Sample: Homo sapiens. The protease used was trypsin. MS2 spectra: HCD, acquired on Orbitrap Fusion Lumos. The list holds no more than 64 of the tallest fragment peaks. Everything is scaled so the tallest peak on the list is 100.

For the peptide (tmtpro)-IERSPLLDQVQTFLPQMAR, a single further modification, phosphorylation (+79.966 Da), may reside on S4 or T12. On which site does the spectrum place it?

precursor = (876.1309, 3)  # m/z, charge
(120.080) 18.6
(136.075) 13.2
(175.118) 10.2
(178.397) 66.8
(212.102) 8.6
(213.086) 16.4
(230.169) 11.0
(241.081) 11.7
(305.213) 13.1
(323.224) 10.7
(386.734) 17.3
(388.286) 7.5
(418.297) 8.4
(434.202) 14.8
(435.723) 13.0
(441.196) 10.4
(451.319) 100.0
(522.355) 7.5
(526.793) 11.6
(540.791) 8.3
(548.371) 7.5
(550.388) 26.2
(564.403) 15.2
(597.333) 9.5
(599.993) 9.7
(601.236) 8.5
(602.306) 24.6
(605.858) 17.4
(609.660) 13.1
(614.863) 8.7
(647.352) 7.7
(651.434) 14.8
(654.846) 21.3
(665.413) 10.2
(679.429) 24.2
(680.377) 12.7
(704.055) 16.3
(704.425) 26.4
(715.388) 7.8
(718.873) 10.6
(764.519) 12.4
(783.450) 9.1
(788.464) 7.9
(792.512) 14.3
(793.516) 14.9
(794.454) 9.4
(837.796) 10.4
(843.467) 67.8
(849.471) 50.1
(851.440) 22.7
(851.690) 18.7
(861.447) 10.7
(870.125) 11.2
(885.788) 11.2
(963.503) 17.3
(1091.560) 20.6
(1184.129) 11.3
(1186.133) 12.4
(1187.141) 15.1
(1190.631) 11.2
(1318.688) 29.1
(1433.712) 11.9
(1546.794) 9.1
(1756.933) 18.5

Putting the modification on S4 matches b8²⁺ at 654.846, y9 at 1091.560 and y11 at 1318.688; putting it on T12 does not. The modification resides on S4; written in full, (tmtpro)-IERS(ph)PLLDQVQTFLPQMAR.

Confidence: secure, 99%
Matched peaks:
imm. F 120.080
y1 175.118
tag ion 305.213
b4-H3PO4²⁺ 386.734
b1 418.297
b4²⁺ 435.723
b6²⁺ 540.791
b7²⁺ 597.333
y5 602.306
b8-H3PO4²⁺ 605.858
b8²⁺ 654.846
y6 715.388
b9²⁺ 718.873
b11-H3PO4²⁺ 783.450
p-H3PO4³⁺ 843.467
p-H2O³⁺ 870.125
y8 963.503
y9 1091.560
y10 1190.631
y11 1318.688
y12 1433.712
y13 1546.794
y15 1756.933